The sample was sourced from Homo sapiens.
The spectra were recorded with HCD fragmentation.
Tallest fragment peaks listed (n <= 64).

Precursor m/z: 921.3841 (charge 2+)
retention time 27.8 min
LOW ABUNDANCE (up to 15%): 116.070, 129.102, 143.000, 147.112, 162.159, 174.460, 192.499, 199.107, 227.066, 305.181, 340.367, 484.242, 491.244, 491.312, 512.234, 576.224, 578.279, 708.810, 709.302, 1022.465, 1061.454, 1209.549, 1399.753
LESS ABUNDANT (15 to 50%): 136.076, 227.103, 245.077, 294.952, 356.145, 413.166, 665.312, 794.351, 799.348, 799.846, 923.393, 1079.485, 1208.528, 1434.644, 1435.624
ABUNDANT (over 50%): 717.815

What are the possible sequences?
- EDYPEEGVEESSGEASK - 99%

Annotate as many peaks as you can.
y1 147.112
y3 305.181
y5 491.244
y6 578.279
y7 665.312
y8 794.351
y9 923.393
y10 1022.465
y11 1079.485
y12 1208.528
y14^2+ 717.815
y15^2+ 799.348
b2 245.077
y1-H2O 129.102
y14-H2O^2+ 708.810
y14-NH3^2+ 709.302
b2-H2O 227.066
internal PE-CO 199.107
internal PE 227.103
internal PEE 356.145
internal PEEG 413.166
internal PEEGV 512.234
imm Y 136.076
y15^2+ isotope 799.846